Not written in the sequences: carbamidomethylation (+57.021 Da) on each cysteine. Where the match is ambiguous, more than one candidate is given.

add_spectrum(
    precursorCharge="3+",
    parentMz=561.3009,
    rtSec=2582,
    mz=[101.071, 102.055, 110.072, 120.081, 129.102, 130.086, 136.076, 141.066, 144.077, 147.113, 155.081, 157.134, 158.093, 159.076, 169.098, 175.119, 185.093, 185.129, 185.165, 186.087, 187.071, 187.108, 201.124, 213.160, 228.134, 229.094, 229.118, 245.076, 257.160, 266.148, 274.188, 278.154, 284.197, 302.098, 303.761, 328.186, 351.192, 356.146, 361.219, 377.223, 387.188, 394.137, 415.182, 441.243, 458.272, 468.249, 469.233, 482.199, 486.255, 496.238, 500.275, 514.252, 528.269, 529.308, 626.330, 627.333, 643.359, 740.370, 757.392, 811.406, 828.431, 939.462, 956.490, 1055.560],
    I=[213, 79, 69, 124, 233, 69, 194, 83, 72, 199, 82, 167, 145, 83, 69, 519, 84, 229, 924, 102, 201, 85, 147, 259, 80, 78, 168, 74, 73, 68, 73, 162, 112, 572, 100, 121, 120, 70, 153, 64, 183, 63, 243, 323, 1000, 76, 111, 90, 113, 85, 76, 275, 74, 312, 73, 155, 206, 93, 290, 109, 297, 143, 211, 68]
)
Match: VIGEDLVQANNAPSVR
Estimated probability: 99%
Mods: none | Formula: C71H120N22O25 | Calculated mass: 1680.8795 Da | Precursor mass error: +0.8 ppm | Intensity explained: 74% | From protein: Dipeptidase B, isoform A (Dip-B, Q9VFQ9) | Residues: 431-446 | Species: Drosophila melanogaster | Measured neutral mass: 1680.881 Da | Residues the ladder does not order: V1-I2, G3-D5
Annotated peaks:
* 101.071 = Q immonium
* 102.055 = E immonium
* 158.093 = y1-17
* 159.076 = internal GE-28
* 169.098 = internal AP
* 175.119 = y1
* 185.093 = internal PS
* 185.165 = a2
* 186.087 = internal AN
* 187.071 = internal GE
* 187.108 = internal SV
* 201.124 = internal DL-28
* 213.160 = b2
* 228.134 = internal VQ
* 229.094 = internal NN
* 229.118 = internal DL
* 245.076 = internal ED
* 257.160 = y2-17
* 274.188 = y2
* 302.098 = internal GED
* 328.186 = internal DLV
* 361.219 = y3
* 415.182 = internal IGED
* 441.243 = y4-17
* 458.272 = y4
* 486.255 = a5
* 496.238 = b5-18
* 514.252 = b5
* 529.308 = y5
* 626.330 = y6-17
* 627.333 = b6
* 643.359 = y6
* 740.370 = y7-17
* 757.392 = y7
* 811.406 = y8-17
* 828.431 = y8
* 939.462 = y9-17
* 956.490 = y9
* 1055.560 = y10

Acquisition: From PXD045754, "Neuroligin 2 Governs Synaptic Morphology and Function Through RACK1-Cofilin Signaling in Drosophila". This one is from Drosophila melanogaster. The study asks how Drosophila Neuroligin 2 (DNlg2) controls F-actin assembly at the neuromuscular junction. Mass spectrometry was used to find DNlg2-interacting proteins. One experiment used GFP-Trap pull-down of EGFP-tagged DNlg2 against a GFP-only control. The other used GST pull-downs of the extracellular and intracellular DNlg2 fragments incubated with adult fly head lysate. Sample conditions: extract: affinity pull-down. The protease here was trypsin. Acquisition: HCD on Q Exactive.